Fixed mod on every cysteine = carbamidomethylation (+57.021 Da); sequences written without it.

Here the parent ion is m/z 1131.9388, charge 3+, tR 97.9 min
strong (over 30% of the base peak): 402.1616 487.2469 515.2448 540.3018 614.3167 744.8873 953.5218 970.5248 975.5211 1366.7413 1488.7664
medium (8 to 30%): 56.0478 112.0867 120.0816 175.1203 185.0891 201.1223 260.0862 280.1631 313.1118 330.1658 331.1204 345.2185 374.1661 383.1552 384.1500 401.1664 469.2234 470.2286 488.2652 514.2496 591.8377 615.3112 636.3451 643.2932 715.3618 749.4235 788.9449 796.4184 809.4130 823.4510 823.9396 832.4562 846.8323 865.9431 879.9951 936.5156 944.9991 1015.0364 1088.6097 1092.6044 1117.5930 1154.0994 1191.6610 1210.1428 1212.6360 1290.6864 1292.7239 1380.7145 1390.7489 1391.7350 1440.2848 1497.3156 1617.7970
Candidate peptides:
  SGDAAIVTVRPQK[Carbamyl]PLSIEPSSEIPELGSFAVR [weak, 60%]
Measured neutral mass: 3392.795 Da
Peak assignments:
112.0867,imm R-NH3
120.0816,imm F
175.1203,y1
201.1223,internal VT
260.0862,b3
313.1118,b4-H2O
330.1658,internal SIE
331.1204,b4
345.2185,y3
374.1661,a5
384.1500,b5-H2O
401.1664,internal EPSS
402.1616,b5
487.2469,a6
488.2652,y9++
514.2496,internal PSSEI
515.2448,b6
540.3018,internal PLSIE
614.3167,b7
636.3451,y6
715.3618,b8
744.8873,y14++
749.4235,y7
788.9449,b15++
796.4184,b9-H2O
809.4130,y15++
823.4510,b16-H2O++
823.9396,b16-NH3++
832.4562,b16++
865.9431,y16++
879.9951,b17-H2O++
944.9991,b18-NH3++
953.5218,b18++
970.5248,b10
975.5211,y9
1088.6097,y10
1210.1428,b23++
1212.6360,y22++
1290.6864,y23++
1366.7413,b13
1390.7489,y25++
1391.7350,y13
1440.2848,y26++
1488.7664,y14
1617.7970,y15

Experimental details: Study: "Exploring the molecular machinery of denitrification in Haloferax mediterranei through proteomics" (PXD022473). The specimen is from Haloferax mediterranei ATCC 33500. Experimental condition: strain: R-4 (ATCC 33500); material: membrane fraction (detergent micelles); genotype: wild type; treatment: anaerobic with 50 mM nitrate (denitrifying); time: 6 days anaerobic incubation; medium: 20% salt water with 0.5% yeast extract; extract: Triton X-100 solubilised membrane proteins; method: reversed-phase peptide LC, positive ESI QTOF, Auto MS/MS. Proteolysis: trypsin. Frag. method: CID.